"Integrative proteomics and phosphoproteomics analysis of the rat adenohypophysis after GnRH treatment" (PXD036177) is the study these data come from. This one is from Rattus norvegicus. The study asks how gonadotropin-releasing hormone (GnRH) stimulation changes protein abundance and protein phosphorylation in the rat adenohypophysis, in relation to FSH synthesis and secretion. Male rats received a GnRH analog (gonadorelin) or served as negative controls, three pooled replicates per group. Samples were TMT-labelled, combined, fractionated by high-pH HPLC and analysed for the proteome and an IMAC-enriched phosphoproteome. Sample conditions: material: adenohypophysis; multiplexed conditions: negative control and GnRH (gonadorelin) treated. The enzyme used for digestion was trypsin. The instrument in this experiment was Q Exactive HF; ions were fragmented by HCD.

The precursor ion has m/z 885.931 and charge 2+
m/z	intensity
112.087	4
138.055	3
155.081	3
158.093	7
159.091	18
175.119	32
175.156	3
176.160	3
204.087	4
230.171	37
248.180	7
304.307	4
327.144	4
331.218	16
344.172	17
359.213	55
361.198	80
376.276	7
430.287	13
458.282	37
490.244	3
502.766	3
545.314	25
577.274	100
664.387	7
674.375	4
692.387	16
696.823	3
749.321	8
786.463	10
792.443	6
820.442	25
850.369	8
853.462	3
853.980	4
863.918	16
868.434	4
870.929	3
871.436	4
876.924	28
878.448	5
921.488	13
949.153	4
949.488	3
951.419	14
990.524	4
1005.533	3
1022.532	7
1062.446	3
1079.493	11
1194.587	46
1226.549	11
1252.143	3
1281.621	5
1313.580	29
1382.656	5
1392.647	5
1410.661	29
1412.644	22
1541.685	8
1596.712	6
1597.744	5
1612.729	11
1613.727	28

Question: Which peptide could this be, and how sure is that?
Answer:
  [TMT6plex]-EVSFQTTGDSEWR (confidence 0.99)

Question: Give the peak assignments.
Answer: 577.274 (y4), 361.198 (y2), 359.213 (b1), 1194.587 (b9), 230.171 (tag ion), 458.282 (b2), 175.119 (y1), 1313.580 (y11), 1410.661 (b11), 876.924 (p-H2O++), 820.442 (b5), 545.314 (b3), 1412.644 (y12), 159.091 (immonium W), 344.172 (y2-NH3), 692.387 (b4), 331.218 (a1), 951.419 (y8), 921.488 (b6), 430.287 (a2), 1226.549 (y10), 850.369 (y7), 749.321 (y6), 1022.532 (b7), 664.387 (a4), 158.093 (y1-NH3), 792.443 (a5), 1281.621 (b10), 1392.647 (b11-H2O), 112.087 (immonium R-NH3), 674.375 (b4-H2O), 1062.446 (y9-NH3), 490.244 (y3)